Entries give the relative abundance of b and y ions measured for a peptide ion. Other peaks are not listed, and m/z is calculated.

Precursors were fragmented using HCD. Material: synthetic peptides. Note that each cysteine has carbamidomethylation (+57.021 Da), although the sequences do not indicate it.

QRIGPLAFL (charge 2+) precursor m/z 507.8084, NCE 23
132.102 ... 0.09 y1
279.170 ... 0.48 y2
285.167 ... 0.03 b2
333.208 ... 0.02 b6++
350.207 ... 0.04 y3
368.727 ... 0.26 b7++
398.251 ... 0.02 b3
442.261 ... 0.38 b8++
455.272 ... 0.02 b4
560.344 ... 0.02 y5
617.366 ... 0.01 y6
665.409 ... 0.17 b6
730.450 ... 0.03 y7
736.446 ... 1.00 b7
883.515 ... 0.22 b8

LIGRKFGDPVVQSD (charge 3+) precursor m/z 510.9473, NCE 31
134.045 ... 0.66 y1
221.077 ... 0.97 y2
227.175 ... 0.15 b2
349.135 ... 0.05 y3
358.234 ... 0.02 b6++
440.298 ... 0.02 b4
444.259 ... 0.19 b8++
492.785 ... 0.13 b9++
542.319 ... 1.00 b10++
591.853 ... 0.70 b11++
644.325 ... 0.06 y6
652.833 ... 0.04 y12++
655.883 ... 0.26 b12++
699.399 ... 0.03 b13++
887.510 ... 0.22 b8

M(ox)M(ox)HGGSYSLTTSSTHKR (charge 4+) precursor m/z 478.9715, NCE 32
175.119 ... 0.11 y1
220.640 ... 0.01 y3++
271.164 ... 0.02 y4++
273.594 ... 0.02 b5++
295.078 ... 0.01 b2
303.214 ... 0.07 y2
314.680 ... 0.04 y5++
317.110 ... 0.04 b6++
344.193 ... 0.01 y9+++
358.196 ... 0.21 y6++
398.641 ... 0.03 b7++
408.720 ... 0.43 y7++
432.137 ... 0.02 b3
440.273 ... 0.09 y3
442.157 ... 0.04 b8++
459.244 ... 1.00 y8++
515.786 ... 0.31 y9++
546.180 ... 0.05 b5
559.302 ... 0.37 y10++
628.353 ... 0.17 y5
633.212 ... 0.16 b6
640.833 ... 0.04 y11++
684.349 ... 0.01 y12++
715.385 ... 0.35 y6
796.275 ... 0.06 b7
816.432 ... 0.18 y7
883.307 ... 0.09 b8
917.480 ... 0.15 y8

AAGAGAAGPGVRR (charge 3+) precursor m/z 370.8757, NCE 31
143.081 ... 0.22 b2
175.119 ... 0.11 y1
200.103 ... 0.18 b3
271.140 ... 0.02 b4
292.685 ... 0.06 y5++
321.196 ... 0.08 y6++
328.162 ... 0.03 b5
356.714 ... 0.18 y7++
392.233 ... 0.11 y8++
420.744 ... 0.55 y9++
456.262 ... 0.20 y10++
484.773 ... 1.00 y11++
520.291 ... 0.22 y12++
584.363 ... 0.02 y5
641.384 ... 0.06 y6
712.421 ... 0.03 y7

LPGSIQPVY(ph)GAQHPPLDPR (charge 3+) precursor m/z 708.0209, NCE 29
175.119 ... 0.04 y1
211.144 ... 0.02 b2
272.172 ... 1.00 y2
347.698 ... 0.01 y6++
355.198 ... 0.05 b4
468.282 ... 0.03 b5
596.340 ... 0.09 b6
597.336 ... 0.03 y5
694.388 ... 0.10 y6
714.837 ... 0.04 b13++
715.335 ... 0.02 y12++
763.861 ... 0.09 y13++
925.945 ... 0.60 b17++
1004.986 ... 0.02 y18++
1291.608 ... 0.03 b12
1428.667 ... 0.04 b13
1429.662 ... 0.01 y12

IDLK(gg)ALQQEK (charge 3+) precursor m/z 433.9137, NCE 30
147.113 ... 0.22 y1
229.118 ... 0.47 b2
266.640 ... 0.01 y4++
276.155 ... 0.16 y2
292.674 ... 0.05 b4++
323.182 ... 0.04 y5++
328.192 ... 0.02 b5++
342.202 ... 0.03 b3
404.214 ... 0.25 y3
479.769 ... 0.38 y7++
532.273 ... 0.50 y4
536.311 ... 0.21 y8++
584.340 ... 0.05 b4
593.825 ... 0.09 y9++
645.357 ... 0.52 y5
655.377 ... 0.16 b5
716.394 ... 1.00 y6
768.461 ... 0.02 b6
958.532 ... 0.14 y7

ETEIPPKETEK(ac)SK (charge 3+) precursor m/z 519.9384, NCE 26
231.098 ... 0.01 b2
360.140 ... 0.02 b3
446.243 ... 0.02 y7++
494.769 ... 0.06 y8++
543.295 ... 1.00 y9++
599.838 ... 0.05 y10++
664.359 ... 0.04 y11++
988.531 ... 0.02 y8

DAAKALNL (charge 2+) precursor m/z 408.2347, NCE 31
132.102 ... 0.79 y1
187.071 ... 1.00 b2
246.145 ... 0.28 y2
258.108 ... 0.21 b3
359.229 ... 0.03 y3
386.203 ... 0.31 b4
457.241 ... 0.74 b5
558.361 ... 0.21 y5
570.325 ... 0.64 b6
629.398 ... 0.51 y6
684.367 ... 0.15 b7

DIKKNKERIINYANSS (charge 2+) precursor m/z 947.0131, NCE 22
758.436 ... 0.67 b12++
793.954 ... 1.00 b13++
850.976 ... 0.67 b14++
889.500 ... 0.67 y15++
894.492 ... 1.00 b15++

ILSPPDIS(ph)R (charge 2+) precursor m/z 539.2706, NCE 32
175.119 ... 0.33 y1
227.175 ... 1.00 b2
314.207 ... 0.25 b3
382.671 ... 0.29 y6++
426.187 ... 0.09 y7++
667.281 ... 0.39 y5
764.334 ... 0.43 y6
851.366 ... 0.45 y7
964.450 ... 0.09 y8

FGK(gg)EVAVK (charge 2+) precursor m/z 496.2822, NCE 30
147.113 ... 1.00 y1
205.097 ... 0.25 b2
246.181 ... 0.35 y2
317.218 ... 0.46 y3
373.695 ... 0.03 b6++
394.237 ... 0.46 y6++
416.287 ... 0.28 y4
422.748 ... 0.39 y7++
447.235 ... 0.34 b3
545.329 ... 0.49 y5
576.278 ... 0.16 b4
675.346 ... 0.18 b5
746.383 ... 0.38 b6
787.467 ... 0.47 y6
844.489 ... 0.80 y7